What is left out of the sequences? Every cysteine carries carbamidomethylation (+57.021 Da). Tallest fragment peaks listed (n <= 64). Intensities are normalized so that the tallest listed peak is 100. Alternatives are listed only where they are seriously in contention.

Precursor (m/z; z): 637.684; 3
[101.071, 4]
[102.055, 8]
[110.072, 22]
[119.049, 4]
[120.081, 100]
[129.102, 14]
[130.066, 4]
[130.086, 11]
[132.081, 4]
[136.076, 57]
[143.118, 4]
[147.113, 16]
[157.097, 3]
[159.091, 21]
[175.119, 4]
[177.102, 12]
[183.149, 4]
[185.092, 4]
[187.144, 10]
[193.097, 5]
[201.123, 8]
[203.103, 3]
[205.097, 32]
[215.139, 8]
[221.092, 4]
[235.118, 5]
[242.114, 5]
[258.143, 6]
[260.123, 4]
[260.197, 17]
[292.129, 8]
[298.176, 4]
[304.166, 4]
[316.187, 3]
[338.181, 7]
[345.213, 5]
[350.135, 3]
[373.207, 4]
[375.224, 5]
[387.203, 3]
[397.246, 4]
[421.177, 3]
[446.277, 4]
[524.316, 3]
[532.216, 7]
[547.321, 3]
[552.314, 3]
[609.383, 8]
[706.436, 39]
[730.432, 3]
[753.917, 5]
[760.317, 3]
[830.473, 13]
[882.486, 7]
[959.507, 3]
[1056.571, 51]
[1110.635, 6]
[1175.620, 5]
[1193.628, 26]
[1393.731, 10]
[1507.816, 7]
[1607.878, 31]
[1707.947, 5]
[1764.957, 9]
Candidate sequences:
- FGVTITVHPEPSVTWLK: firm
Modified residues: none
Share of listed intensity explained: 67%
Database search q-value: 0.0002
Protein: Titin isoform X1 (ttn.2, A0AC58GHF7)
Location: 30404-30420
Species: Danio rerio
Order not fixed by the main ion series: T6-V7, P11-V13
Annotated peaks:
102.06: Imm-E
110.07: Imm-H
120.08: Imm-F
129.10: y1-H2O
130.09: y1-NH3
147.11: y1
157.10: internal GV
159.09: Imm-W
177.10: a2
185.09: internal PS
187.14: internal TI-CO
201.12: internal VT
205.10: b2
215.14: internal TI
235.12: internal HP
258.14: internal GVT
260.20: y2
298.18: internal TIT-H2O
304.17: b3
316.19: internal TIT
338.18: internal TVH
387.20: b4-H2O
446.28: y3
547.32: y4
753.92: y13++
830.47: y7
882.49: y16++
959.51: y8
1056.57: y9
1175.62: y10-H2O
1193.63: y10
1393.73: y12
1607.88: y14

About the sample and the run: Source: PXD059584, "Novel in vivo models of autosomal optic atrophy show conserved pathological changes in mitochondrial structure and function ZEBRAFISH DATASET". Sampled organism(s): Danio rerio. Proteins were cut into peptides with trypsin. The measurements were made on Q Exactive. Multiply charged fragments may be listed at their singly charged m/z, since the data were charge-deconvoluted.